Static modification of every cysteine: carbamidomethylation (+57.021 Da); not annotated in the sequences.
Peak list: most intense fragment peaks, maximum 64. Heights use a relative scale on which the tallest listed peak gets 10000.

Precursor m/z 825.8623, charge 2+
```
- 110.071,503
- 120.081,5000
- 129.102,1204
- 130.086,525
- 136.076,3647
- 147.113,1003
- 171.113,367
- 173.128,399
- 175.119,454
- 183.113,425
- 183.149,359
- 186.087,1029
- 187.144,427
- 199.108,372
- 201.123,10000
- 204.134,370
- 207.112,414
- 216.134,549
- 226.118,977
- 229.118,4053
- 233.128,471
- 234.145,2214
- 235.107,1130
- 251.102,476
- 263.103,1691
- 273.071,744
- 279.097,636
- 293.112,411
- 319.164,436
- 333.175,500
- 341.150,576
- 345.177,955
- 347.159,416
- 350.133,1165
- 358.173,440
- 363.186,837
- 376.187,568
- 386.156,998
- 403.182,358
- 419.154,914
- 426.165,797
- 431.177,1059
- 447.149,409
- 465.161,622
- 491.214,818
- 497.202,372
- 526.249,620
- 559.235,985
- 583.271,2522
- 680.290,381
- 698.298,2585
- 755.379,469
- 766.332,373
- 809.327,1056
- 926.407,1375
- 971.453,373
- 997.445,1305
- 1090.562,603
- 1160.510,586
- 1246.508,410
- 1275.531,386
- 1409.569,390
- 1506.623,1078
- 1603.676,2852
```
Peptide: DIFDYAVEN(deam)GYESK
Chance of being right: 0.99
Runners-up: none close
Formula: C74H103N15O28
Matched intensity: 72%
Backbone bonds with an ion: 11 of 13
Protein match: Translation initiation factor eIF2B subunit gamma (LOC118261927, A0A2H1V500)
Species: Spodoptera frugiperda
Precursor neutral mass: 1649.710 Da
Order not fixed by the main ion series: D1-I2, V7-E8
Identified fragments:
120.081 → imm F
129.102 → y1-H2O
130.086 → y1-NH3
136.076 → imm Y
147.113 → y1
171.113 → int AV
201.123 → a2
207.112 → int YA-CO
216.134 → y2-H2O
229.118 → b2
234.145 → y2
235.107 → int YA
251.102 → int DY-CO
263.103 → int FD
279.097 → int DY
293.112 → int YE
345.177 → y3-H2O
350.133 → int DYA
358.173 → b3-H2O
363.186 → y3
376.187 → b3
426.165 → int FDY
465.161 → int EN(deam)GY
491.214 → b4
497.202 → int FDYA
526.249 → y4
583.271 → y5
680.290 → y6-H2O
698.298 → y6
809.327 → y7-H2O
926.407 → y8
997.445 → y9
1160.510 → y10
1275.531 → y11

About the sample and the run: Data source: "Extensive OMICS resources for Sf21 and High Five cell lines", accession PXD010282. Species listed for the study: Spodoptera frugiperda and Trichoplusia ni. Digestion was done with trypsin. Where isotope peaks gave a fragment's charge, it was converted to its singly charged m/z.